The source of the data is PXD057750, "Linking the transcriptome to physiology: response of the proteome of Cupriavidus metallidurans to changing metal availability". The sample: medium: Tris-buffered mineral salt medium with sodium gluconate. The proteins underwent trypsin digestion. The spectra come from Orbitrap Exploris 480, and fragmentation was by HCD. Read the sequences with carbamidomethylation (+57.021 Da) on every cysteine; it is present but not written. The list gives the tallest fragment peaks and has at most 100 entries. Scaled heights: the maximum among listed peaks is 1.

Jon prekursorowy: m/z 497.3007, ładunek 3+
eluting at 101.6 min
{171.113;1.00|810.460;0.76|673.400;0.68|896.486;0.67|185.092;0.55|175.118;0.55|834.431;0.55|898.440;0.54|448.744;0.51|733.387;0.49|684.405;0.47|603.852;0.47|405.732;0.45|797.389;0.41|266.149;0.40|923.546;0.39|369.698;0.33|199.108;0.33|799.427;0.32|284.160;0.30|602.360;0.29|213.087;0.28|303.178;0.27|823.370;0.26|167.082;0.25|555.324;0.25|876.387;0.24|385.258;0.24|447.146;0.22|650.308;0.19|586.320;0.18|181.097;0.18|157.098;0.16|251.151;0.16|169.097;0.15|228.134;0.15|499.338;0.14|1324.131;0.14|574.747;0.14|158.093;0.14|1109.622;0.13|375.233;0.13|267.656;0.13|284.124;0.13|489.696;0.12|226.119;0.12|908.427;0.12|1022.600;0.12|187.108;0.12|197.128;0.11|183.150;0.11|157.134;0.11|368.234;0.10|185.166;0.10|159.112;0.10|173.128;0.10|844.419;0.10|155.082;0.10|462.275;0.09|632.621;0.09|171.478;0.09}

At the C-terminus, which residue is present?
Arginine [R].

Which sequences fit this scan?
IGIPSVIHANILSR
Certainty: 0.99

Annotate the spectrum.
158.093 y1-NH3, 171.113 b2, 175.118 y1, 266.149 int PSV-H2O, 284.160 int PSV, 375.233 y3, 405.732 y7++, 462.275 y8++, 555.324 y10++, 602.360 y5, 603.852 y11++, 673.400 y6, 810.460 y7, 923.546 y8, 1022.600 y9, 1109.622 y10

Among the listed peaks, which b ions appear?
b2.

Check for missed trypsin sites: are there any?
No missed cleavages.

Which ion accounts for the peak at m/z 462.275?
The m/z 462.275 peak is y8++, meaning the last 8 residues (IHANILSR), charge 2+.

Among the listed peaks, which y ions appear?
y1, y3, y5, y6, y7, y8, y9, y10 and y11.